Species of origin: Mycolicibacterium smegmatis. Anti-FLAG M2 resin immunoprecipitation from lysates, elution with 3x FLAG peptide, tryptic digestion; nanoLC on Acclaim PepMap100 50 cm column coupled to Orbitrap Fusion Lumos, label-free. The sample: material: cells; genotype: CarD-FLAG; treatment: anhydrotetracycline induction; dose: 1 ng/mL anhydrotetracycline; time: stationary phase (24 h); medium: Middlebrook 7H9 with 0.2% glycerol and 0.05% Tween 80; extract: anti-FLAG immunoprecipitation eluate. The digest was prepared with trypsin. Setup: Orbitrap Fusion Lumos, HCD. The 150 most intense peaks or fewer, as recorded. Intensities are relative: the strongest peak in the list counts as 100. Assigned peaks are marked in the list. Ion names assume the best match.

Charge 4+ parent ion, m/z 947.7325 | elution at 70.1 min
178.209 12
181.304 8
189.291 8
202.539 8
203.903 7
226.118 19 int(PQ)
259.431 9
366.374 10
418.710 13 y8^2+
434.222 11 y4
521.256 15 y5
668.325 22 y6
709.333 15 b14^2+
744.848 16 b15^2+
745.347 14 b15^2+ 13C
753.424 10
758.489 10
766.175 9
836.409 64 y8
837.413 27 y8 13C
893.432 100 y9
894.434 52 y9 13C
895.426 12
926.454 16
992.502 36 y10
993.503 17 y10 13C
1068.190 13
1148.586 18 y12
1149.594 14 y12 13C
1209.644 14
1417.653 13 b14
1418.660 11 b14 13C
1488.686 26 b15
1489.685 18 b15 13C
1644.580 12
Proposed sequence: AFDTEGDPQKATGVAPQIVDEPFIIGVVGPAFSGETK
Posterior probability: 90%
Elemental formula: C171H263N41O56
Monoisotopic mass: 3786.8992 Da
Precursor mass error: +0.4 ppm
Explained intensity: 77%
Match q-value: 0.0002
Precursor neutral mass: 3786.901 Da
Order not fixed by the main ion series: A1-V14, P16-I25, G26-V27, P30-A31, G34-K37